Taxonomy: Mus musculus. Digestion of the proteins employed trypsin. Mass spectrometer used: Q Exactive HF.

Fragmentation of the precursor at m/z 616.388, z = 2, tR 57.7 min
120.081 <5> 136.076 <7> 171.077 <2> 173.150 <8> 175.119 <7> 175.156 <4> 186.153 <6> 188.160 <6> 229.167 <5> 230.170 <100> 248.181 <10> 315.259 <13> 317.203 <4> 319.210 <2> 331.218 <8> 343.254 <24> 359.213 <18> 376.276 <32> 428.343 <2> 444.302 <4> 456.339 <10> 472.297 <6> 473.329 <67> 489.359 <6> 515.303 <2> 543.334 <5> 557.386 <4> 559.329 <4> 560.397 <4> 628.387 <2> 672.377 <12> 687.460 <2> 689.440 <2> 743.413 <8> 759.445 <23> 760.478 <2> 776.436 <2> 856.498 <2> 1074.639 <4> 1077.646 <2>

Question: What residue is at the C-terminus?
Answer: K (lysine).

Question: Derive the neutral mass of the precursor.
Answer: M = (m/z − 1.00728) × 2 = 1230.761 Da.

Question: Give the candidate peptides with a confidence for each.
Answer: [+229.1629]-EIAEAIK[+229.1629] [high]

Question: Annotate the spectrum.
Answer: 230.170 whole tag; 331.218 a1; 359.213 b1; 376.276 y1; 444.302 a2; 472.297 b2; 489.359 y2; 543.334 b3; 560.397 y3; 672.377 b4; 689.440 y4; 743.413 b5; 760.478 y5; 856.498 b6

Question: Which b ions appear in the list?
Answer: b1, b2, b3, b4, b5 and b6.

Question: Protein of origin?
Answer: 45 kDa calcium-binding protein (Sdf4, Q61112), residues 175 to 181.